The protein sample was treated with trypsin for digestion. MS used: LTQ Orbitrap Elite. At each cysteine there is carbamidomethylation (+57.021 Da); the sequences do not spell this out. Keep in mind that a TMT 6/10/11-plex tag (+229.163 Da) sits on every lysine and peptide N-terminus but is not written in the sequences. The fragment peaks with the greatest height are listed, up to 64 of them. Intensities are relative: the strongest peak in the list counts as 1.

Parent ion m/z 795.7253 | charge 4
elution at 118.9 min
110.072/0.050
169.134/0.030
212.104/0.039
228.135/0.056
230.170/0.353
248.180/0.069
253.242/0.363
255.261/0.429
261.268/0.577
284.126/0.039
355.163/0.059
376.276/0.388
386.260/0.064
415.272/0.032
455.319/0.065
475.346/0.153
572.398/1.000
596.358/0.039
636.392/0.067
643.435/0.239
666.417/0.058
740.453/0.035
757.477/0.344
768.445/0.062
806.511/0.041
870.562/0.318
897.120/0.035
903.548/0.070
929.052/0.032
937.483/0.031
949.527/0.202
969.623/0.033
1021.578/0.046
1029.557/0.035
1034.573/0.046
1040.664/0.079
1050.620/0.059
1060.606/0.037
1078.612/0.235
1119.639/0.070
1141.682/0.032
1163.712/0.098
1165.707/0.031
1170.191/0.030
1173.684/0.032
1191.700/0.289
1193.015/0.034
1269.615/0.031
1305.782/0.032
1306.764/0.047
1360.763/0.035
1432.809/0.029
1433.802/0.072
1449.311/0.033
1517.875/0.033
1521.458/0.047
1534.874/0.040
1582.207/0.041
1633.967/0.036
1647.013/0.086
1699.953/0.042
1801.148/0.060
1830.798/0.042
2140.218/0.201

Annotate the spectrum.
y1 +K (376.276), y2 +V (475.346), y3 +P (572.398), y4 +A (643.435), y5 +N (757.477), y6 +L (870.562), y7 +V (969.623), y8 +A (1040.664), y13 (1534.874), b6 (1078.612), b7 +I (1191.700), b7 2+ (596.358), b11 2+ (929.052), b14 +PAD (2140.218), y5-NH3 (740.453), y11-H2O (1305.782), y11-NH3 (1306.764), b6-H2O (1060.606), b7-H2O (1173.684), a6 (1050.620), a7 (1163.712), int(PN) (212.104), int(LN) (228.135), int(PAD) (284.126), int(PADA) (355.163), int(PK) (455.319), int(PKPN) (666.417), cleaved tag (230.170)

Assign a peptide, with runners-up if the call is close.
#1 KTESSSIPKPNPADAVLNAPVK (confidence 0.99)

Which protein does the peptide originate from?
Suppressor of G2 allele of SKP1 (MGAL_10B030824, A0A8B6CGZ7), residues 160 to 181.